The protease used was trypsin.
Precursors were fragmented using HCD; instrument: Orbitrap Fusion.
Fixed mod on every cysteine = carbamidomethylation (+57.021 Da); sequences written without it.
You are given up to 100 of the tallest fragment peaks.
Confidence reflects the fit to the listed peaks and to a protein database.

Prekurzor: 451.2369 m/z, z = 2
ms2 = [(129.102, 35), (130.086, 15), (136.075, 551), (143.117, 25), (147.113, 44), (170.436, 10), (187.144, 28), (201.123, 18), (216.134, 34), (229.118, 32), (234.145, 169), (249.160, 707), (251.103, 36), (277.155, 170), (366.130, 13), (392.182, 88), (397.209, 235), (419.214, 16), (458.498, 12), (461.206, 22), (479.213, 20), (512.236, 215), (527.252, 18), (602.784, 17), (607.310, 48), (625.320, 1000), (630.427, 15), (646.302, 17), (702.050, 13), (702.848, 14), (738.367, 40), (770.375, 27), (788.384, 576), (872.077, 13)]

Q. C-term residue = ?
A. Lysine (K).

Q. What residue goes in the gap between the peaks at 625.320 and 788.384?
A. The residue matching the gap of 163.064 is tyrosine (Y), residue mass 163.063.

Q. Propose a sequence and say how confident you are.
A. LYLDYSK
Confidence: 0.99

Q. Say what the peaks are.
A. 129.102 [y1-H2O], 130.086 [y1-NH3], 136.075 [imm. Y], 147.113 [y1], 201.123 [internal LD-CO], 216.134 [y2-H2O], 229.118 [internal LD], 234.145 [y2], 249.160 [a2], 251.103 [internal YS], 277.155 [b2], 366.130 [internal DYS], 392.182 [internal YLD], 397.209 [y3], 479.213 [internal LDYS], 512.236 [y4], 607.310 [y5-H2O], 625.320 [y5], 770.375 [y6-H2O], 788.384 [y6]

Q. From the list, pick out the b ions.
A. b2.

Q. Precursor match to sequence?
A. We calculate m/z 451.2369, so the error is 0.0 ppm.

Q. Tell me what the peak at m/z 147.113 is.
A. It is y1 at m/z 147.113: the last residue (K), charge 1+.

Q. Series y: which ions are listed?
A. y1, y2, y3, y4, y5 and y6.